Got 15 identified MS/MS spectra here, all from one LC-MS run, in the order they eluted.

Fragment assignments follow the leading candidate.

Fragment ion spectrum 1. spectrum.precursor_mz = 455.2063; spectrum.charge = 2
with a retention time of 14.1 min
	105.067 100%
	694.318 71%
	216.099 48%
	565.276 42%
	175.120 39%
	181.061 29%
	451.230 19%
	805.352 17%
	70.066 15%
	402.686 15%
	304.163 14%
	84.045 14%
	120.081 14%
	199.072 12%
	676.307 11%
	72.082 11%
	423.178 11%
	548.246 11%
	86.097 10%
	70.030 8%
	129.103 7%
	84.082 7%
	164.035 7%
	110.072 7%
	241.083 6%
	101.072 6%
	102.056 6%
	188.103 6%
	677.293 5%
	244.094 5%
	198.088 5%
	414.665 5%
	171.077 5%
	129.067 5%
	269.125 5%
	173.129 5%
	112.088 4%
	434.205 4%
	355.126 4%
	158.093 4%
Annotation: y(1) +R 175.120, y(2) +E 304.163, y(3) +F 451.230, y(4) +N 565.276, y(5) +E 694.318, b(2) +SQ 216.099, y(1)-NH3 158.093, y(3)-NH3 434.205, y(4)-NH3 548.246, y(5)-H2O 676.307, y(5)-NH3 677.293, y(6)-NH3 805.352, y(6)-H2O^2 402.686, b(2)-H2O 198.088, b(2)-NH3 199.072, a(2) 188.103, EN internal 244.094, E-H2O immonium 84.045, Q immonium 101.072, E immonium 102.056, R-NH3 immonium 112.088, F immonium 120.081
Best hit: SQENFER - 99%
Modified residues: none
Protein match: Small ribosomal subunit protein uS10m (RSM10, Q4IJK2)
Residues: 127-133

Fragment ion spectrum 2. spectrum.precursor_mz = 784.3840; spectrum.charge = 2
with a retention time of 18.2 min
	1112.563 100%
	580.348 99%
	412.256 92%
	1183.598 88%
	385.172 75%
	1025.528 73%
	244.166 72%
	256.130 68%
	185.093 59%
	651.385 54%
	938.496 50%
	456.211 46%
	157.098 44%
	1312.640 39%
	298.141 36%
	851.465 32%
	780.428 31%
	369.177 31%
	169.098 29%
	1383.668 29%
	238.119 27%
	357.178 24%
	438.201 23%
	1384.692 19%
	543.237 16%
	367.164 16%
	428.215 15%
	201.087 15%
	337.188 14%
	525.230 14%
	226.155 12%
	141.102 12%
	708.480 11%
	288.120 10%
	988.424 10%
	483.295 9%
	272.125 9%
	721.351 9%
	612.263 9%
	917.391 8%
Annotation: y(2) +PK 244.166, y(4) +PA 412.256, y(5) +A 483.295, y(6) +P 580.348, y(7) +A 651.385, y(8) +E 780.428, y(9) +A 851.465, y(10) +S 938.496, y(11) +S 1025.528, y(12) +S 1112.563, y(13) +A 1183.598, y(14) +E 1312.640, y(15) +A 1383.668, b(2) +SP 185.093, b(3) +A 256.130, b(4) +E 385.172, b(5) +A 456.211, b(6) +S 543.237, b(10) 917.391, b(11) +A 988.424, y(2)-H2O 226.155, b(3)-H2O 238.119, b(4)-H2O 367.164, b(5)-H2O 438.201, b(6)-H2O 525.230, b(7)-H2O 612.263, a(2) 157.098, a(4) 357.178, a(5) 428.215, PA-CO internal 141.102, PA internal 169.098, AE internal 201.087, AEA internal 272.125, EAS internal 288.120, PAE internal 298.141, APAP internal 337.188, PAEA internal 369.177
Best hit: SPAEASSSAEAPAPAPK - 99%
Modified residues: none

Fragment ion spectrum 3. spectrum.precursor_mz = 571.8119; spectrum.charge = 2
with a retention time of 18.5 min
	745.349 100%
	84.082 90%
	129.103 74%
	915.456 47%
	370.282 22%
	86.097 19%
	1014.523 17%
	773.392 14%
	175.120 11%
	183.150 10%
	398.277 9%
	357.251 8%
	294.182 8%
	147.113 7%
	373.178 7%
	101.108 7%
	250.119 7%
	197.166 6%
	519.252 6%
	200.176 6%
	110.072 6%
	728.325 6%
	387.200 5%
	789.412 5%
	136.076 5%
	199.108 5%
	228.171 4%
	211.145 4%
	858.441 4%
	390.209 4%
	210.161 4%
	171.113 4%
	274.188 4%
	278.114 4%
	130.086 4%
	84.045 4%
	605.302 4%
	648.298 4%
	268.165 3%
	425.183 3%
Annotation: y(1) +R 175.120, y(3) +QS 390.209, y(4) +E 519.252, y(5) +E 648.298, y(6) +P 745.349, y(6)^2 373.178, y(7) +I 858.441, y(8) +G 915.456, y(9) +V 1014.523, b(2) +KV 228.171, b(4) +GI 398.277, y(6)-NH3 728.325, b(2)-H2O 210.161, b(2)-NH3 211.145, b(3)-NH3 268.165, a(1) 101.108, a(2) 200.176, a(4) 370.282, GI internal 171.113, E-H2O immonium 84.045, K-NH3 immonium 84.082, L/I immonium 86.097
Best hit: KVGIPEEQSR - 99%
Modified residues: none
Protein match: Sphingolipid C9-methyltransferase 2 (MT2, I1RNL0)
Residues: 303-312

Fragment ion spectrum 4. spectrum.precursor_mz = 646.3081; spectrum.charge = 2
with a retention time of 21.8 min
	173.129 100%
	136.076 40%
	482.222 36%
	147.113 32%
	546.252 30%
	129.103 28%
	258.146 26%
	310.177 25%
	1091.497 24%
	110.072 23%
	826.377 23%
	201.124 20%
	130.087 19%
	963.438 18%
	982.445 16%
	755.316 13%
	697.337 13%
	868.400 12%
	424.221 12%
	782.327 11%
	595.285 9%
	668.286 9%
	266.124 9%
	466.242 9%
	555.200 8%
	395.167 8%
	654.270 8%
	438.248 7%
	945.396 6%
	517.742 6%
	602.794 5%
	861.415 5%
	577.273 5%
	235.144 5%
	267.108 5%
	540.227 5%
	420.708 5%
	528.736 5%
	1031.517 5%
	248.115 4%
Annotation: y(1) +K 147.113, y(2) +Y 310.177, y(3) +N 424.221, y(5) +C[+57.0215]I 697.337, y(6) +E 826.377, y(7) +H 963.438, y(7)^2 482.222, y(8)^2 +A 517.742, y(9) +G 1091.497, y(9)^2 546.252, y(10)^2 +I 602.794, b(2) +SI 201.124, b(3) +G 258.146, b(5) +AH 466.242, b(6) +E 595.285, b(7) +C[+57.0215] 755.316, b(8) +I 868.400, b(9) +N 982.445, y(1)-H2O 129.103, y(1)-NH3 130.087, b(6)-H2O 577.273, a(2) 173.129, a(5) 438.248, GAH internal 266.124, HE internal 267.108, GAHE internal 395.167, HEC[+57.0215]I internal 540.227, H immonium 110.072, Y immonium 136.076
Best hit: SIGAHEC[+57.0215]INYK - 99%
Modified residues: carbamidomethylation on C7
Protein match: Dehydrogenase FUB6 (FUG_LOCUS211466, A0A2H3GU77)
Residues: 205-215

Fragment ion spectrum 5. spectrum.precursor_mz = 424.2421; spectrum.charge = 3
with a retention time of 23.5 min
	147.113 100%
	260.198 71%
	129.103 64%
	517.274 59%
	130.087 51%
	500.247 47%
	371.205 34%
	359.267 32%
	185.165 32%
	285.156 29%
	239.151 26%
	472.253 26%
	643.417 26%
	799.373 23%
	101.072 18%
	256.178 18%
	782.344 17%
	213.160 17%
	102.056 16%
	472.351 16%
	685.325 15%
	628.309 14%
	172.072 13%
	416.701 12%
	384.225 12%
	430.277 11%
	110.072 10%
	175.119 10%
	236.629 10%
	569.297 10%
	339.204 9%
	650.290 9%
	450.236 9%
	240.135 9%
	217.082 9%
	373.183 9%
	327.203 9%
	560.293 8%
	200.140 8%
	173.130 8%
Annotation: y(1) +K 147.113, y(2) +I 260.198, y(3) +V 359.267, y(4) +L 472.351, y(6) +GN 643.417, b(2) +VR 256.178, b(3) +D 371.205, b(4) +E 500.247, b(5) +Q 628.309, b(6) +G 685.325, b(7) +N 799.373, y(1)-H2O 129.103, y(1)-NH3 130.087, b(2)-NH3 239.151, b(7)-NH3 782.344, a(4) 472.253, GN internal 172.072, LV-CO internal 185.165, LV internal 213.160, GNL internal 285.156, NLV internal 327.203, GNLV internal 384.225, Q immonium 101.072, E immonium 102.056
Best hit: VRDEQGNLVIK - 99%
Modified residues: none
Protein match: Enoyl reductase (ER) domain-containing protein (FUG_LOCUS251638, A0A2H3HC02)
Residues: 362-372

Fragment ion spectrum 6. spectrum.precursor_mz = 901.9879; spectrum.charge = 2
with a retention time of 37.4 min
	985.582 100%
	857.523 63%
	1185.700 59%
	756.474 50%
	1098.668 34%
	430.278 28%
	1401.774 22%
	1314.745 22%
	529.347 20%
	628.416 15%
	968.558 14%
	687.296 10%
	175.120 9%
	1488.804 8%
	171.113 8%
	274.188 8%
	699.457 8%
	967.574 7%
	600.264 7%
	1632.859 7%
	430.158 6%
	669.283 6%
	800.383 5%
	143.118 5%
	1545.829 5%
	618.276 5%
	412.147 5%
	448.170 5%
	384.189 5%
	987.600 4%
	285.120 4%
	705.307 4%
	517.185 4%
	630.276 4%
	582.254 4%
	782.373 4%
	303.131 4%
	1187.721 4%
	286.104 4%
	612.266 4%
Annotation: y(1) +R 175.120, y(2) +V 274.188, y(4) +GV 430.278, y(5) +V 529.347, y(6) +V 628.416, y(7) +A 699.457, y(8) +G 756.474, y(9) +T 857.523, y(10) +Q 985.582, y(11) +I 1098.668, y(12) +S 1185.700, y(13) +E 1314.745, y(14) +S 1401.774, y(15) +S 1488.804, y(16) +G 1545.829, y(17) +S 1632.859, b(2) +VA 171.113, b(7) 618.276, b(8) +S 705.307, y(10)-H2O 967.574, y(10)-NH3 968.558, b(5)-H2O 384.189, b(7)-H2O 600.264, b(8)-H2O 687.296, b(9)-H2O 800.383, a(2) 143.118, ASGS internal 303.131
Best hit: VASGSSESIQTGAVVGVVR - 99%
Modified residues: none
Protein match: Replication factor C subunit 3 (FUG_LOCUS355990, A0A4U9FAU9)
Residues: 928-946

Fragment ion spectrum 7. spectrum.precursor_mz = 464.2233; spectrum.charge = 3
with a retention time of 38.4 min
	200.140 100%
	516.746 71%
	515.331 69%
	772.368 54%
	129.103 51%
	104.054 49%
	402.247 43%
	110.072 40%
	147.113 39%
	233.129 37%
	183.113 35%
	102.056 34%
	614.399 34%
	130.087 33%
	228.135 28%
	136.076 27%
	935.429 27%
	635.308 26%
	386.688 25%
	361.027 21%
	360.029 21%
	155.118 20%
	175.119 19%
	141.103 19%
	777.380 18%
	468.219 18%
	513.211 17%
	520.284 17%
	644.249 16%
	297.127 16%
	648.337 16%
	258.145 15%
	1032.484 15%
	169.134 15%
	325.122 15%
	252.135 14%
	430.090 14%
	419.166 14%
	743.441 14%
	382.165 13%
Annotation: y(1) +K 147.113, y(4) +MLE 520.284, y(5) +D 635.308, y(6) +H 772.368, y(6)^2 386.688, y(7) +Y 935.429, y(7)^2 468.219, y(8) +P 1032.484, y(8)^2 516.746, b(2) +NL 228.135, y(1)-H2O 129.103, y(1)-NH3 130.087, y(2)-H2O 258.145, a(2) 200.140, PYHD internal 513.211, PYHDM internal 644.249, E immonium 102.056, M immonium 104.054, H immonium 110.072, Y immonium 136.076
Best hit: NLMPYHDMLEK - 99%
Modified residues: none
Protein match: Uncharacterized protein (FUG_LOCUS122077, A0A4U9F712)
Residues: 345-355
Probable co-eluting peptide: KYGVEAEVINLR (3+), giving y(1) 175.119, y(3) 402.247, y(4) 515.331, y(5) 614.399, b(6) 648.337, y(6) 743.441, b(7) 777.380

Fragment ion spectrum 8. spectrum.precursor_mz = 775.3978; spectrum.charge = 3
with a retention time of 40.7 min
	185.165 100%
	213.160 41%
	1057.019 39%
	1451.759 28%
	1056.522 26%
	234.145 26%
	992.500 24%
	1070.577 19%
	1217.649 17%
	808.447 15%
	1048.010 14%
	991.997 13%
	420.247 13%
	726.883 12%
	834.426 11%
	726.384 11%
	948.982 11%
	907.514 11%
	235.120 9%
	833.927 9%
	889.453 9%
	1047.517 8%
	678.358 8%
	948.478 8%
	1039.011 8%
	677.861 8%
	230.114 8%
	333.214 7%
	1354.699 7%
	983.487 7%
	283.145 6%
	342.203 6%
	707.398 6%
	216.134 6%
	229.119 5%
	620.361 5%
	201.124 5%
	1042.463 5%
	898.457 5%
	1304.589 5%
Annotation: y(2) +SK 234.145, y(3) +V 333.214, y(4) +S 420.247, y(6) +SL 620.361, y(7) +S 707.398, y(8) +T 808.447, y(9) +V 907.514, y(10) +Y 1070.577, y(11) +F 1217.649, y(12) +H 1354.699, y(12)^2 677.861, y(13) +P 1451.759, y(13)^2 726.384, y(15)^2 +TN 833.927, y(17)^2 +TQ 948.478, y(18)^2 +S 991.997, y(19)^2 +E 1056.522, b(2) +LV 213.160, b(3) +E 342.203, y(2)-H2O 216.134, y(16)-NH3^2 889.453, y(18)-NH3^2 983.487, y(19)-H2O^2 1047.517, y(19)-NH3^2 1048.010, a(2) 185.165, VT internal 201.124, VE internal 229.119, TQ internal 230.114, PH internal 235.120, y(12)^2 13C 678.358, y(13)^2 13C 726.883, y(15)^2 13C 834.426, y(17)^2 13C 948.982, y(18)^2 13C 992.500, y(19)^2 13C 1057.019
Best hit: LVESTQTNPHFYVTSSLSVSK - 99%
Modified residues: none
Protein match: Acetyltransferase component of pyruvate dehydrogenase complex (FUG_LOCUS416559, A0A2H3GBH7)
Residues: 244-264

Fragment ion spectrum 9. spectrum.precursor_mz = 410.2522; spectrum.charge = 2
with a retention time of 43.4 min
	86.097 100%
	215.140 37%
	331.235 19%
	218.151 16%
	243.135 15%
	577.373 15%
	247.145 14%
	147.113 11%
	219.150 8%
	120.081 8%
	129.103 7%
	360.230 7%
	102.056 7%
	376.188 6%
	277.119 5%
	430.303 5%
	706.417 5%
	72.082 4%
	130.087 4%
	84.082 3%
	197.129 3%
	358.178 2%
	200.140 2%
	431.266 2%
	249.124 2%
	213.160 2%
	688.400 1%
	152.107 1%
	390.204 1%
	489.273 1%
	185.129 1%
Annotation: y(1) +K 147.113, y(2) +A 218.151, y(3) +L 331.235, y(4) +V 430.303, y(5) +F 577.373, y(6) +E 706.417, b(2) +LE 243.135, b(3) +F 390.204, b(4) +V 489.273, y(1)-H2O 129.103, y(1)-NH3 130.087, y(2)-H2O 200.140, y(6)-H2O 688.400, a(2) 215.140, LA internal 185.129, VL internal 213.160, FV-CO internal 219.150, FV internal 247.145, EF-CO internal 249.124, EF internal 277.119, EFV-H2O internal 358.178, FVL internal 360.230, EFV internal 376.188, FVLA internal 431.266, V immonium 72.082, K-NH3 immonium 84.082, L/I immonium 86.097, E immonium 102.056, F immonium 120.081
Best hit: LEFVLAK - 99%
Modified residues: none
Protein match: CORD and CS domain-containing protein (FUG_LOCUS257655, A0A2H3GCF7)
Residues: 282-288

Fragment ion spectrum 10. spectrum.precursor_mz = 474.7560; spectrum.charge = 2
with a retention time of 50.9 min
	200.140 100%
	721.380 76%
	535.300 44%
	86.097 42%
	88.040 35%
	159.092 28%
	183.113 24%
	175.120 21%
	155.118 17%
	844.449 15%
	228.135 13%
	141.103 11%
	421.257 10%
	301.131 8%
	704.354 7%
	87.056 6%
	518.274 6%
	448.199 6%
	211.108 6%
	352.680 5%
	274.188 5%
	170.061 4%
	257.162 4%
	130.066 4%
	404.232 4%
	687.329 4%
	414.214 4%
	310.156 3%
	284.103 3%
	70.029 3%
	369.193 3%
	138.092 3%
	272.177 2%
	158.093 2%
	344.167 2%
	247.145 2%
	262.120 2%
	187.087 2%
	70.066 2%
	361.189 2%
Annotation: y(1) +R 175.120, y(2) +V 274.188, y(3) +F 421.257, y(4) +N 535.300, y(5) +W 721.380, y(5)^2 361.189, b(2) +NL 228.135, b(3) +W 414.214, y(1)-NH3 158.093, y(2)-NH3 257.162, y(3)-NH3 404.232, y(4)-NH3 518.274, y(5)-NH3 704.354, y(5)-NH3^2 352.680, b(2)-NH3 211.108, a(1) 87.056, a(2) 200.140, FV internal 247.145, NF internal 262.120, WN internal 301.131, WNF internal 448.199, L/I immonium 86.097, W immonium 159.092
Best hit: NLWNFVR - 99%
Modified residues: none
Protein match: Maintenance of ploidy protein mob2 (FUG_LOCUS145535, A0A2H3FEI9)
Residues: 134-140

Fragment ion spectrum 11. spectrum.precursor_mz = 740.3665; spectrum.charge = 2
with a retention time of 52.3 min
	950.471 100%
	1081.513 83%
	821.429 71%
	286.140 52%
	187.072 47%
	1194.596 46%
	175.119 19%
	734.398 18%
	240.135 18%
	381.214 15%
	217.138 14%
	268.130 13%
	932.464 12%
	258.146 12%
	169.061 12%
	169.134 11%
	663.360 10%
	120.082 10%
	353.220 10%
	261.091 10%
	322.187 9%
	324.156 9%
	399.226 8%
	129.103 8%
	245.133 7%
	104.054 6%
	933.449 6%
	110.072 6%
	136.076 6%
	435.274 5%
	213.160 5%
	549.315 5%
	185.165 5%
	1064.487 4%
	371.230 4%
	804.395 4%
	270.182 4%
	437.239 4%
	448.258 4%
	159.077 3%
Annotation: y(1) +R 175.119, y(2) +F 322.187, y(3) +L 435.274, y(4) +N 549.315, y(5) +N 663.360, y(6) +A 734.398, y(7) +S 821.429, y(8) +E 950.471, y(9) +M 1081.513, y(10) +L 1194.596, b(2) +EG 187.072, b(3) +V 286.140, b(4) +L 399.226, y(7)-NH3 804.395, y(8)-H2O 932.464, y(8)-NH3 933.449, y(9)-NH3 1064.487, b(2)-H2O 169.061, b(3)-H2O 268.130, b(4)-H2O 381.214, a(2) 159.077, a(3) 258.146, a(4) 371.230, VL-CO internal 185.165, VL internal 213.160, LM-CO internal 217.138, LM internal 245.133, ME internal 261.091, GVL internal 270.182, M immonium 104.054, F immonium 120.082
Best hit: EGVLMESANNLFR - 99%
Modified residues: none
Protein match: J domain-containing protein (FUG_LOCUS103836, A0A2H3FM03)
Residues: 233-245

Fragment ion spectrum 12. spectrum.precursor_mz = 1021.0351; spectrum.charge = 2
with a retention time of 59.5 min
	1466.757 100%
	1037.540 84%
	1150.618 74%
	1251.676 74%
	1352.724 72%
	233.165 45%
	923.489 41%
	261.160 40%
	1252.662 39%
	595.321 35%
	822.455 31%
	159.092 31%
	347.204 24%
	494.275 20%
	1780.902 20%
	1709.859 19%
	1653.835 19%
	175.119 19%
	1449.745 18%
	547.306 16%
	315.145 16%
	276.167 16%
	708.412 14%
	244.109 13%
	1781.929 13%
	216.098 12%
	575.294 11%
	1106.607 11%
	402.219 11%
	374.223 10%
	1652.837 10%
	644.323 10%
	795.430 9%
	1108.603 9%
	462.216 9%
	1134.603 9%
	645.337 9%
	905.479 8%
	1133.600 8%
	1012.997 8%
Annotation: y(1) +R 175.119, y(2) +T 276.167, y(3) +A 347.204, y(4) +F 494.275, y(5) +T 595.321, y(6) +L 708.412, y(7) +N 822.455, y(8) +T 923.489, y(9) +N 1037.540, y(10) +L 1150.618, y(11) +T 1251.676, y(12) +T 1352.724, y(13) +N 1466.757, y(14) +W 1652.837, y(15) +G 1709.859, y(16) +A 1780.902, b(2) +FL 261.160, b(5) +AGW 575.294, y(8)-H2O 905.479, y(10)-NH3 1133.600, y(13)-NH3 1449.745, a(2) 233.165, a(5) 547.306, NT internal 216.098, GW internal 244.109, AGW internal 315.145, W immonium 159.092, y(10)-NH3 13C 1134.603, y(14) 13C 1653.835
Best hit: FLAGWNTTLNTNLTFATR - 90%
Modified residues: none
Protein match: BAR domain-containing protein (FUG_LOCUS511941, A0A679NUG2)
Residues: 187-204

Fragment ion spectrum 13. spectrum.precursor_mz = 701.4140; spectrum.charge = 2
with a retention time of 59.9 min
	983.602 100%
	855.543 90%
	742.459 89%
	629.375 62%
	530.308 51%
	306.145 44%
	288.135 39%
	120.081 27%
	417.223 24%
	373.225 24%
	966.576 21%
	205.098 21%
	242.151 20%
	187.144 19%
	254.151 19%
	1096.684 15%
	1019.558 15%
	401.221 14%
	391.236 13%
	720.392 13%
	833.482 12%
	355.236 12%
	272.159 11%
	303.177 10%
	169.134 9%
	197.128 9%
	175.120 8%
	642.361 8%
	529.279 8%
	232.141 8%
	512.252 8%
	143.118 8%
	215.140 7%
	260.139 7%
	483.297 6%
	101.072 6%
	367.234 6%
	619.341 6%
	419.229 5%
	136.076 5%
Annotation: y(1) +R 175.120, y(2) +G 232.141, y(3) +A 303.177, y(4) +N 417.223, y(5) +L 530.308, y(6) +V 629.375, y(7) +L 742.459, y(8) +L 855.543, y(9) +Q 983.602, y(10) +I 1096.684, b(2) +FG 205.098, b(3) +T 306.145, b(4) +I 419.229, y(9)-NH3 966.576, b(3)-H2O 288.135, b(4)-H2O 401.221, b(5)-H2O 529.279, b(6)-H2O 642.361, a(4) 391.236, TI-CO internal 187.144, TI-H2O internal 197.128, TI internal 215.140, IQ internal 242.151, IQL internal 355.236, Q immonium 101.072, F immonium 120.081
Best hit: FGTIQLLVLNAGR - 99%
Modified residues: none
Protein match: Uncharacterized protein (FUG_LOCUS211616, A0A2H3GRB1)
Residues: 85-97
Probable co-eluting peptide: GLTIWLTGLSASGK (2+), giving b(3) 272.159, y(7) 619.341, y(8) 720.392, y(10) 1019.558

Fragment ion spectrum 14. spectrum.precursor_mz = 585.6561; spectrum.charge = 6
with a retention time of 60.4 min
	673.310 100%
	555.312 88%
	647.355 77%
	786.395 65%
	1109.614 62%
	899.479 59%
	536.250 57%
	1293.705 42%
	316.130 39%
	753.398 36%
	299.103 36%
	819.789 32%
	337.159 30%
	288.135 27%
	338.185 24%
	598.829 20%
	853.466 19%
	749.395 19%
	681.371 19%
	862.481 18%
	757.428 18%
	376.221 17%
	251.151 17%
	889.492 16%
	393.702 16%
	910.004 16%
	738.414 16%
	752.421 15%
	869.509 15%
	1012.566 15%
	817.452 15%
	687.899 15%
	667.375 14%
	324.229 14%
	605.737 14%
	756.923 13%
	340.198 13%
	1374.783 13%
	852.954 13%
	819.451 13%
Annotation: y(4) 376.221, y(5) +C[+57.0215] 536.250, y(6) +H 673.310, y(6)^2 337.159, y(7) +I 786.395, y(7)^2 393.702, y(8) +L 899.479, y(9) +L 1012.566, y(10) +P 1109.614, y(10)^2 555.312, y(11)^2 +S 598.829, y(12) +P 1293.705, y(12)^2 647.355, y(14)^2 +PD 753.398, y(16)^2 +AK 852.954, y(19)^3 +SHL 681.371, y(23)^3 819.451, y(25)^3 +PI 889.492, HL internal 251.151, WE-CO internal 288.135, WE internal 316.130, PLL internal 324.229, ISH internal 338.185, y(23)^3 13C 819.789
Best hit: GIWEAGTKPISTIISHLAKPDPSPLLIHC[+57.0215]TAGK - 90%
Modified residues: carbamidomethylation on C29
Protein match: Tyrosine specific protein phosphatases domain-containing protein (FUG_LOCUS251629, A0A2H3GW77)
Residues: 126-158

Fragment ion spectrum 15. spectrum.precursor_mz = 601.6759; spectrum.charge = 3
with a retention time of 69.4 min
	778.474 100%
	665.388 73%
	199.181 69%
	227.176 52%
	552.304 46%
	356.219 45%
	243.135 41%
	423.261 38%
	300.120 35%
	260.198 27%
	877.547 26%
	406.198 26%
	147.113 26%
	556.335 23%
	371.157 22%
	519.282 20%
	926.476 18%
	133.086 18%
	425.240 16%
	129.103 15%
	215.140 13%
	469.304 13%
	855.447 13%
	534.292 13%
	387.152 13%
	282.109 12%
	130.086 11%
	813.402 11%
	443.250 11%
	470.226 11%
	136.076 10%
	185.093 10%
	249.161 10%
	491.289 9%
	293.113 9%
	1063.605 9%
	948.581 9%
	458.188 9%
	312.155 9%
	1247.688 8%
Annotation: y(1) +K 147.113, y(2) +L 260.198, y(3) +Y 423.261, y(4) +E 552.304, y(5) +L 665.388, y(6) +L 778.474, y(7) +V 877.547, y(8) +A 948.581, y(9) +D 1063.605, y(11) +PS 1247.688, b(2) +LL 227.176, b(3) +E 356.219, b(4) +L 469.304, b(5) +S 556.335, b(8) +PSD 855.447, b(9) +A 926.476, y(1)-H2O 129.103, y(1)-NH3 130.086, y(4)-H2O 534.292, a(2) 199.181, SP internal 185.093, LE-CO internal 215.140, LE internal 243.135, PSD-H2O internal 282.109, EY internal 293.113, PSD internal 300.120, PSDA internal 371.157, SPSD internal 387.152, LEY internal 406.198, LELS internal 443.250, PSDAV internal 470.226, LLEY internal 519.282, Y immonium 136.076
Best hit: LLELSPSDAVLLEYLK - 99%
Modified residues: none
Protein match: Pre-mRNA-splicing factor 38 (FUG_LOCUS72990, A0A2H3GBK4)
Residues: 93-108

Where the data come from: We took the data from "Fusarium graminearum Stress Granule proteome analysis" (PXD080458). The sample analysed here came from Fusarium graminearum. The study characterises heat shock-induced stress granule-like structures in the wheat pathogen Fusarium graminearum, using purification followed by RNA-seq and proteomics. Proteins in the stress granule-enriched fraction were compared with whole-cell lysate under heat shock to find putative stress granule components, such as the mRNA export factor FgYra1. Experimental condition: extract: stress granule-enriched fraction. Proteins were subjected to digestion with trypsin. MS instrument: Q Exactive.